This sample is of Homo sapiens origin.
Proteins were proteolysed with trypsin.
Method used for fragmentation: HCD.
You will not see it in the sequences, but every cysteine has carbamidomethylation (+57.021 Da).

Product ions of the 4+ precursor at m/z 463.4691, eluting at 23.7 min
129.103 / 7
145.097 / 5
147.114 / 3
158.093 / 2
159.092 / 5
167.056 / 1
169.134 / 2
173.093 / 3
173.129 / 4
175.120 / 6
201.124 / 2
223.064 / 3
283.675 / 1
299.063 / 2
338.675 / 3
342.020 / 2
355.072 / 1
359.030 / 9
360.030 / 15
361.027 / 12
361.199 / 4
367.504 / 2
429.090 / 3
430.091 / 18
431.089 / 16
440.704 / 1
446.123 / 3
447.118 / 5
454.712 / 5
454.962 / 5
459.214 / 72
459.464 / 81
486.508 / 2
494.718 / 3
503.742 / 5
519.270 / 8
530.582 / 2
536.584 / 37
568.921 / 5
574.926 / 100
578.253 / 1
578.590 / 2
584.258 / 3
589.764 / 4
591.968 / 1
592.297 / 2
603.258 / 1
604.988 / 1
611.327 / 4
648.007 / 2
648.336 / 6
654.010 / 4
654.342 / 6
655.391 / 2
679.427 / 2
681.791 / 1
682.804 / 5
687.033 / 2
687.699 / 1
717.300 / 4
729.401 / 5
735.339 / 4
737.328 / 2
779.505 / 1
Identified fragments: {"y1 +R": 175.120, "y2 +W": 361.199, "y4 +GT": 519.270, "y6 +SE": 735.339, "y8++ +RD": 503.742, "y10++ +GD": 589.764, "y11++ +W": 682.804, "y13+++ +SR": 536.584, "y14+++ +D": 574.926, "y1-NH3": 158.093, "b13-NH3++": 737.328, "p-NH3++++": 459.214, "imm(W)": 159.092, "p-NH3++++ iso1": 459.464}
Hits:
1. KDSRWGDRDSEGTWR | 99%
Modifications: none; Theoretical neutral mass: 1849.8456 Da; Precursor error: +0.9 ppm; Intensity explained: 63%; Protein's organism: Homo sapiens; Neutral mass: 1849.847 Da